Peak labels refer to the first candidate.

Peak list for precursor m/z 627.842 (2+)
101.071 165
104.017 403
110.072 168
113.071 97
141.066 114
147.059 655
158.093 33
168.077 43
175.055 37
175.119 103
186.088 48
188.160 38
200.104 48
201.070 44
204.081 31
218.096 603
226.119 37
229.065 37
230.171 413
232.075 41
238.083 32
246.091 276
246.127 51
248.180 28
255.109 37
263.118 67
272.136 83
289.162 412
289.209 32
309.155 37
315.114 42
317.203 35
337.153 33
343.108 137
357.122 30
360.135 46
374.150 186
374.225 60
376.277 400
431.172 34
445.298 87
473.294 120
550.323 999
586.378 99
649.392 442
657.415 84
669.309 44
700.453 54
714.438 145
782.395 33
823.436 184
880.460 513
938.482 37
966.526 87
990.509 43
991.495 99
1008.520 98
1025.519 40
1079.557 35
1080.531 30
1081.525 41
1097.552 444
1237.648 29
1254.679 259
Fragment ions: 110.07 -> Imm-H | 158.09 -> y(1)-NH3 | 175.12 -> y(1) | 230.17 -> whole tag | 272.14 -> y(2)-NH3 | 289.16 -> y(2) | 289.21 -> a(1) | 317.20 -> b(1) | 374.23 -> b(2) | 445.30 -> a(3) | 473.29 -> b(3) | 586.38 -> b(4) | 657.42 -> b(5) | 669.31 -> y(6) | 714.44 -> b(6) | 782.40 -> y(7) | 938.48 -> y(9) | 966.53 -> b(8) | 1254.68 -> parent
Assignment: [TMT6plex]-SGVLAGHDNR
Probability: 99%
Not ruled out: none
Modifications: a TMT 6/10/11-plex tag on the N-terminus | Theoretical neutral mass: 1253.6679 Da | Bonds covered: 8 of 9 | Protein's organism: Mus musculus | Order not fixed by the main ion series: H7-D8

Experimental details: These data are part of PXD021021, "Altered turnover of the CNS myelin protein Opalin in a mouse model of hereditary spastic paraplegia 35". The sample originates from Mus musculus. Recorded for this sample: material: brain myelin; mixed conditions: wild type and FA2H knockout at 6, 13 and 17 months. Cleavage enzyme: trypsin. The mass spectrometer used for acquisition was LTQ Orbitrap Velos. Multiply charged fragments may be listed at their singly charged m/z, since the data were charge-deconvoluted.